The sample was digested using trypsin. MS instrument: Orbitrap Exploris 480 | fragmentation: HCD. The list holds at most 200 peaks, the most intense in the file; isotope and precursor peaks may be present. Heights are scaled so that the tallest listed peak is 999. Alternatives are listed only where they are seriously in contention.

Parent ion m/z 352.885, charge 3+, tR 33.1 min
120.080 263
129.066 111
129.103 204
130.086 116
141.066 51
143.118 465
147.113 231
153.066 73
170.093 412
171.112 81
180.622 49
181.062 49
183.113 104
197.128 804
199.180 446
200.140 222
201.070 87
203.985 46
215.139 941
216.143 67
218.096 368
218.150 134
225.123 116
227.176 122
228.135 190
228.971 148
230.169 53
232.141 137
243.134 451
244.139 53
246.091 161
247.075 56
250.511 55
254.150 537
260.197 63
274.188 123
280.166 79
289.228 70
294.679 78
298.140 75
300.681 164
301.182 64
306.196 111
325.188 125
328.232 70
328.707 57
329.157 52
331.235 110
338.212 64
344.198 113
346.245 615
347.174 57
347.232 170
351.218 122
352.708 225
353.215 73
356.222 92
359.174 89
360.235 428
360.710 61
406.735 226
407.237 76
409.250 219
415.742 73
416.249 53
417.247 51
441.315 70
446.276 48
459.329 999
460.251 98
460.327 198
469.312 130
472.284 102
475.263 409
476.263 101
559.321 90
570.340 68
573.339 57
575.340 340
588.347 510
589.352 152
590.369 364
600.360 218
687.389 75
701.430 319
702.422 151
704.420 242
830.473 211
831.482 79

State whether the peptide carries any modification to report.
The answer is no.

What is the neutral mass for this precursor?
The m/z less the proton mass (1.00728), all multiplied by 3, is 1055.633 Da.

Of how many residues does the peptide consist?
Number of residues: 9.

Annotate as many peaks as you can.
147.113: y1 | 588.347: y5 | 294.679: y5++ | 701.430: y6 | 351.218: y6++ | 830.473: y7 | 415.742: y7++ | 472.284: y8++ | 227.176: b2 | 356.222: b3 | 469.312: b4 | 129.103: y1-H2O | 130.086: y1-NH3 | 570.340: y5-H2O | 406.735: y7-H2O++ | 338.212: b3-H2O | 199.180: a2 | 407.237: y7-H2O++ M+1 | 589.352: y5 M+1 | 831.482: y7 M+1

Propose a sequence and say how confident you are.
LIEIVDARK
How sure: good

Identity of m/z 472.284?
Assignment for m/z 472.284: y8++, i.e. the last 8 residues (IEIVDARK), charge 2+.